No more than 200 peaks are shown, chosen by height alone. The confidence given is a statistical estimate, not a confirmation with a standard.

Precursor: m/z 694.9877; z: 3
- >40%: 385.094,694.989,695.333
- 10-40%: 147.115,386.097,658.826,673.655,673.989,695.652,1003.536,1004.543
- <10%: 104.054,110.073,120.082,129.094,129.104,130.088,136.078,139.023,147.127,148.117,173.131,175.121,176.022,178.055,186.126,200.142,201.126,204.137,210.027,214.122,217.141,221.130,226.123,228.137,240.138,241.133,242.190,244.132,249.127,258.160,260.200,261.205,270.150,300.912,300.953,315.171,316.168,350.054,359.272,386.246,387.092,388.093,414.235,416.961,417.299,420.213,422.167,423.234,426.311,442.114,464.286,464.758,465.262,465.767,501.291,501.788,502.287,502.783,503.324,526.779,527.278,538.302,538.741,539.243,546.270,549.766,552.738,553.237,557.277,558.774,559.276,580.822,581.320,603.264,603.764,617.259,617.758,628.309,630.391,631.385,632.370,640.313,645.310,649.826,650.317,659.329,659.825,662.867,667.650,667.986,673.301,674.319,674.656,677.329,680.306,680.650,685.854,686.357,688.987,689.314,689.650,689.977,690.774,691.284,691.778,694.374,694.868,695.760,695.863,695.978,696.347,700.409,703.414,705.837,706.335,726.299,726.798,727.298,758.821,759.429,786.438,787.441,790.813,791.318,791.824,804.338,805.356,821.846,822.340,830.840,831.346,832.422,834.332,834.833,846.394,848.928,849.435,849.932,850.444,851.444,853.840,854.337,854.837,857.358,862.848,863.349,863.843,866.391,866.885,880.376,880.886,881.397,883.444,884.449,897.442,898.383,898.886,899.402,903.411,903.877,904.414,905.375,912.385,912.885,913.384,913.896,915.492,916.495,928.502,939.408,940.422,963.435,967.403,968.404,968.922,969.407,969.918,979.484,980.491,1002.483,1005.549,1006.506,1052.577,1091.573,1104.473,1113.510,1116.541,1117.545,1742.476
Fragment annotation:
  694.989 precursor^3+
  673.655 precursor-CH4SO^3+
  673.989 precursor-CH4SO^3+ isotope
  147.115 y1
  674.319 precursor-CH4SO^3+ 2nd isotope
  129.104 y1-H2O
  110.073 Imm-H
  862.848 b15^2+
  863.349 b15^2+ isotope
  260.200 y2
  558.774 y10^2+
  967.403 b8
  673.301 b6
  912.385 b16^2+
  130.088 y1-NH3
  552.738 b9^2+
  912.885 b16^2+ isotope
  617.259 b10^2+
  689.314 precursor-NH3^3+
  854.337 b15-H2O^2+ isotope
  804.338 b7
  853.840 b15-H2O^2+
  136.078 Imm-Y
  559.276 y10^2+ isotope
  913.384 b16^2+ 2nd isotope
  553.237 b9^2+ isotope
  790.813 b13^2+
  968.404 b8 isotope
  690.774 b11^2+
  969.407 b8 2nd isotope
  915.492 y9-CH4SO
  979.484 y9
  1116.541 y10
  688.987 precursor-H2O^3+
  617.758 b10^2+ isotope
  674.656 precursor-CH4SO^3+ 3rd isotope
  850.444 y8
  705.837 y12^2+
  503.324 y5
  242.190 y2-H2O
  939.408 a8
  689.650 precursor-NH3^3+ isotope
  726.299 b12^2+
  703.414 y7
  791.318 b13^2+ isotope
  526.779 y10-CH4SO^2+
  1104.473 b9
  640.313 y11^2+
  968.922 b17^2+
  244.132 int(SGV)
  1117.545 y10 isotope
  706.335 y12^2+ isotope
  854.837 b15-H2O^2+ 2nd isotope
  726.798 b12^2+ isotope
  834.332 b14^2+
  104.054 Imm-M
  791.824 b13^2+ 2nd isotope
  834.833 b14^2+ isotope
  903.877 b16-NH3^2+
  980.491 y9 isotope
  258.160 b2
  916.495 y9-CH4SO isotope
  261.205 y2 isotope
  632.370 y6
  527.278 y10-CH4SO^2+ isotope
  832.422 y8-H2O
  241.133 b2-NH3
  851.444 y8 isotope
  727.298 b12^2+ 2nd isotope
  226.123 int(SGV-H2O)
  148.117 y1 isotope
  549.766 y10-H2O^2+
  359.272 y3
Match: TREGNDMYHEM(+15.99)AESGVLK, confident, 99%
Formula: C85H135N25O32S2
Calculated monoisotopic mass: 2081.9146 Da
Mass error: +12.8 ppm
Bonds covered: 13 of 17
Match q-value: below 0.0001
Order not fixed by the main ion series: T1-R2, E3-D6

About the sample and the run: Sample details: material: bacterial cells; medium: meat simulation medium; time: exponential growth phase. Proteins were subjected to digestion with trypsin. Acquired on Q Exactive HF-X with HCD.